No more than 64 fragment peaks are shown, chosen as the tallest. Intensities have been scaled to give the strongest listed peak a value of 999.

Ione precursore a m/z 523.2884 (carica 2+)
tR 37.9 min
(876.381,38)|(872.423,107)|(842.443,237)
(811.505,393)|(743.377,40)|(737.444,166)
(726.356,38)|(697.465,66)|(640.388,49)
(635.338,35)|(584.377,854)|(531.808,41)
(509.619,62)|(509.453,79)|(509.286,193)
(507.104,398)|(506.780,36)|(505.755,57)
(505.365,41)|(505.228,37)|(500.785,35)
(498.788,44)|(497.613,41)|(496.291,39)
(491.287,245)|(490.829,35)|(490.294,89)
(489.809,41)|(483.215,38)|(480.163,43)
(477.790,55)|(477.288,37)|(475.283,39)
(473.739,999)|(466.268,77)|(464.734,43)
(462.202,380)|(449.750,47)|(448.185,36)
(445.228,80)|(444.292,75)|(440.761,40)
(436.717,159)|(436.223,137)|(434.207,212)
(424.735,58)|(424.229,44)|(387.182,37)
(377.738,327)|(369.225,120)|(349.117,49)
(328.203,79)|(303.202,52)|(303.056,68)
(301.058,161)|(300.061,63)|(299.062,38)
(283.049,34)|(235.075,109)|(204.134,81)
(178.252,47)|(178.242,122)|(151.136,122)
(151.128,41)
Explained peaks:
y2+ +GK 204.134
y3+ +V 303.202
y6+ +PAL 584.377
y7+ +I 697.465
y8+ +N 811.505
b2+ +SM(ox) 235.075
b3+ +N 349.117
b4+ +I 462.202
b7+ +PAL 743.377
b8+ +V 842.443
b7-NH3+ 726.356
a4+ 434.207
precursor-CH4SO++ 491.287
Interpretation: SM(ox)NIPALVGK, very strong
Modified residues: oxidation on M2
Formula: C45H80N12O14S
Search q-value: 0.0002
Precursor neutral mass: 1044.562 Da

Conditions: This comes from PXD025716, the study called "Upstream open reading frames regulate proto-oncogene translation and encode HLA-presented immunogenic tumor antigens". organism=Homo sapiens. Sample conditions: material: CD34-enriched hematopoietic progenitor cells from mobilized blood; clinical group: benign (no hematological malignancy); extract: HLA class I peptides (W6/32 immunoaffinity); method: nano-LC-MS/MS, Orbitrap Fusion Lumos, CID, positive. The spectra come from peptides that were not subjected to protease digestion. Peptides were fragmented with CID.